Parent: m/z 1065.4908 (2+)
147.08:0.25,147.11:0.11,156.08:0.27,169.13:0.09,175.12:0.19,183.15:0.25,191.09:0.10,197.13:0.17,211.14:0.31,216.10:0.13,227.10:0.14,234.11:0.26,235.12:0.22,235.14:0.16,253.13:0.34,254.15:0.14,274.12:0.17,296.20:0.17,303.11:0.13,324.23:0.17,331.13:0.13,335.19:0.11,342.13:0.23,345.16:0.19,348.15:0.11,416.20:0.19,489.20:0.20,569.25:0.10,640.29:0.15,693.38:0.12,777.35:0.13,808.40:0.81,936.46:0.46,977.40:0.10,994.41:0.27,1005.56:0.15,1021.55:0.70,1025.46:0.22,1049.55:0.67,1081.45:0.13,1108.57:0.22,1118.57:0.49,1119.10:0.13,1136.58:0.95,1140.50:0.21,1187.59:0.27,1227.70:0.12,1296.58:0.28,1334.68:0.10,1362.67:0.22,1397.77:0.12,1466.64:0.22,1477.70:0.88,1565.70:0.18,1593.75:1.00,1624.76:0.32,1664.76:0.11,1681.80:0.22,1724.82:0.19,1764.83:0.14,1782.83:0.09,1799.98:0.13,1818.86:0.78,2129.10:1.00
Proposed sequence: FREFLDQISPEDFGTNSQ
Match confidence: 99%
Lower-ranked matches: none
PTMs: none
Formula: C94H136N24O33
Precursor error: -1.5 ppm
Bonds covered: 12 of 17
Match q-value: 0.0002
From protein: BFN domain-containing protein (SRIMR7_35870, A0ABY3ZDI0)
Species: Streptomyces rimosus
Residues whose order the peaks leave open: F1-L5, P10-E11
Marked peaks:
147.08:0.25 y1,147.11:0.11 none,156.08:0.27 none,169.13:0.09 none,175.12:0.19 none,183.15:0.25 none,191.09:0.10 none,197.13:0.17 none,211.14:0.31 none,216.10:0.13 y2-H2O,227.10:0.14 int PE,234.11:0.26 y2,235.12:0.22 none,235.14:0.16 none,253.13:0.34 none,254.15:0.14 none,274.12:0.17 none,296.20:0.17 none,303.11:0.13 none,324.23:0.17 none,331.13:0.13 y3-NH3,335.19:0.11 none,342.13:0.23 int PED,345.16:0.19 none,348.15:0.11 y3,416.20:0.19 b3-NH3,489.20:0.20 y5-NH3,569.25:0.10 none,640.29:0.15 none,693.38:0.12 b5,777.35:0.13 none,808.40:0.81 b6,936.46:0.46 b7,977.40:0.10 y9-NH3,994.41:0.27 y9,1005.56:0.15 none,1021.55:0.70 a8,1025.46:0.22 none,1049.55:0.67 b8,1081.45:0.13 y10,1108.57:0.22 none,1118.57:0.49 b9-H2O,1119.10:0.13 none,1136.58:0.95 b9,1140.50:0.21 none,1187.59:0.27 none,1227.70:0.12 none,1296.58:0.28 none,1334.68:0.10 a11,1362.67:0.22 b11,1397.77:0.12 none,1466.64:0.22 none,1477.70:0.88 b12,1565.70:0.18 none,1593.75:1.00 none,1624.76:0.32 b13,1664.76:0.11 b14-NH3,1681.80:0.22 b14,1724.82:0.19 none,1764.83:0.14 b15-H2O,1782.83:0.09 b15,1799.98:0.13 none,1818.86:0.78 none,2129.10:1.00 none

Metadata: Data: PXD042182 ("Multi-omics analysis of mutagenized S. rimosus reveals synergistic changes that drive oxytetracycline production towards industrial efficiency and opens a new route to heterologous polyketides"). Sampled organism(s): Streptomyces rimosus subsp. rimosus. Recorded for this sample: material: cells. Proteolysis was carried out with trypsin. Spectrometer: Q Exactive HF. Charge deconvolution was applied to those fragments whose charge was readable.